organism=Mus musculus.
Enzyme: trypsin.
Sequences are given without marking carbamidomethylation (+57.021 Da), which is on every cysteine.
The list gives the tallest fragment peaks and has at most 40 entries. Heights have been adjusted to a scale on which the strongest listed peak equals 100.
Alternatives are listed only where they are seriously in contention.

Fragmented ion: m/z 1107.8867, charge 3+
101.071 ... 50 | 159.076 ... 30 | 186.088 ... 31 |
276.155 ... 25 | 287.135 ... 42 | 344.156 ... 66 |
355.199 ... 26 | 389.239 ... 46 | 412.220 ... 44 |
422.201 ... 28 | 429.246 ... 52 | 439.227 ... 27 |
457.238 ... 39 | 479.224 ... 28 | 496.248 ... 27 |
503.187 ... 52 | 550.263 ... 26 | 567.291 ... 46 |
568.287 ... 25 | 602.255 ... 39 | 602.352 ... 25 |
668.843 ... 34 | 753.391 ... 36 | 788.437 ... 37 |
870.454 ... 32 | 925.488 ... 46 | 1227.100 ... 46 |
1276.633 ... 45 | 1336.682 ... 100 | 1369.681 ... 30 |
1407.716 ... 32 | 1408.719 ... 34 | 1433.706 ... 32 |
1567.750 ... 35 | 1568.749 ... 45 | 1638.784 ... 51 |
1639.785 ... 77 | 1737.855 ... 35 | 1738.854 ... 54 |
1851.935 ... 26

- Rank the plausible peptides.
  1) TGQGLGASVVSWNDVIVACAPWQHWNVLEK [0.99]

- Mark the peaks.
  1336.682 y(10), 1639.785 y(13) isotope, 344.156 b(4), 1738.854 y(14) isotope, 429.246 a(5), 503.187 internal-SWND, 1638.784 y(13), 101.071 imm. Q, 567.291 b(7)-H2O, 389.239 y(3), 925.488 y(7), 1568.749 y(12) isotope, 287.135 b(3), 457.238 b(5), 788.437 y(6), 753.391 b(9)-H2O, 1737.855 y(14), 1567.750 y(12), 1408.719 y(11) isotope, 668.843 y(10)++, 1407.716 y(11), 186.088 internal-GQ, 159.076 b(2), 439.227 b(5)-H2O, 496.248 b(6)-H2O, 602.352 y(5), 276.155 y(2)

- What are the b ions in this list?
  b2, b3, b4 and b5.

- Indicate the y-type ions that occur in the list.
  y2, y3, y5, y6, y7, y10, y11, y12, y13 and y14.

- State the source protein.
  Integrin alpha-IIb (Itga2b, Q9QUM0), residues 120 to 149.